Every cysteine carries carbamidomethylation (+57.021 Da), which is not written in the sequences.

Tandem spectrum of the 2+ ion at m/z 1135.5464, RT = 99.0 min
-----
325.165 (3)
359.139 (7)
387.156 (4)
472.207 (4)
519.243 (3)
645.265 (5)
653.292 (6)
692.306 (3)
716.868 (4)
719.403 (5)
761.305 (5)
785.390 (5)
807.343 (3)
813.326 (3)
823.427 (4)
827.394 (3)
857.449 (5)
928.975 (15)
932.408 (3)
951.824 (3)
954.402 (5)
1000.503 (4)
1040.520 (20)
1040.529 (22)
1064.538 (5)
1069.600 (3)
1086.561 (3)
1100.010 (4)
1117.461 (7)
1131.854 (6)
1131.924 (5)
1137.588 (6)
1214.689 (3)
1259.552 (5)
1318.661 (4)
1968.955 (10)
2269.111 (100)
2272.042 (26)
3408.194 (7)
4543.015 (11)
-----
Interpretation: DWGIDGYFYIPYDYLIEK, probability 45%; or DWGIDGYFYIPYDYLLEK, probability 45%
Mass alone cannot separate the I and L versions.
Observed mass: 2269.078 Da
Fragment assignments under the best match:
mz,ion
1040.529,y8
1968.955,y16
359.139,b3
807.343,b7
954.402,b8
1117.461,b9

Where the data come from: Sample from Adineta vaga. The proteins underwent trypsin digestion. Run on timsTOF Pro.